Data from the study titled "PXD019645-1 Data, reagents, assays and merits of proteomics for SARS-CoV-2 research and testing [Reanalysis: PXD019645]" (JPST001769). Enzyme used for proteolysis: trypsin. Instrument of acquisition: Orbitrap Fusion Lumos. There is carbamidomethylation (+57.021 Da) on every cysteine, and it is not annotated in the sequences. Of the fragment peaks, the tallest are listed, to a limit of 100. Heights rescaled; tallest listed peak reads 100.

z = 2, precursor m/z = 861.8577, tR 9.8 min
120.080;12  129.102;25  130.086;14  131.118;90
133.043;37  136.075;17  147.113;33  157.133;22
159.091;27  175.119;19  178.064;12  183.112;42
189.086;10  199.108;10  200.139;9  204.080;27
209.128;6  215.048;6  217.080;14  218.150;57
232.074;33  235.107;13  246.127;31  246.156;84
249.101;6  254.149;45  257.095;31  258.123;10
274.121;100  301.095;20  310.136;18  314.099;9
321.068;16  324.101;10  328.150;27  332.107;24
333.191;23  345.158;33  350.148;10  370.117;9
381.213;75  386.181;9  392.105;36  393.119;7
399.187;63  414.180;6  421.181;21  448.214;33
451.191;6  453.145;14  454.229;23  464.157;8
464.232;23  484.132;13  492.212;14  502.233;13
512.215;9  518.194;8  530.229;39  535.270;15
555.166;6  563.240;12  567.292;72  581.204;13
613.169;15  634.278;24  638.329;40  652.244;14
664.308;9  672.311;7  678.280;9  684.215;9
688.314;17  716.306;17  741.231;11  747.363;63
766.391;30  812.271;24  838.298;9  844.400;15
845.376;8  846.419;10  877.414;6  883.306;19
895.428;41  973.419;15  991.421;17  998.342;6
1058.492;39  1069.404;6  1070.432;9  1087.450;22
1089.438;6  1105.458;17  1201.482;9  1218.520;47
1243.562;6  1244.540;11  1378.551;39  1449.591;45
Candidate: LCACCYEQAWYAK (near certain, 99%)
Bonds covered: 11 of 12 | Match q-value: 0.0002 | Residues the ladder does not order: L1-C2
Identified fragments: 129.10 y1-H2O, 130.09 y1-NH3, 133.04 immonium C(cam), 136.08 immonium Y, 147.11 y1, 159.09 immonium W, 200.14 y2-H2O, 218.15 y2, 246.13 a2, 274.12 b2, 345.16 b3, 381.21 y3, 386.18 int QAW, 392.11 int CAC, 448.21 y7²⁺, 453.15 int CYE, 484.13 int CCY, 492.21 int YEQA, 555.17 int ACCY, 567.29 y4, 581.20 int CYEQ, 613.17 int CCYE, 638.33 y5, 766.39 y6, 877.41 y7-H2O, 895.43 y7, 1058.49 y8, 1218.52 y9, 1378.55 y10, 1449.59 y11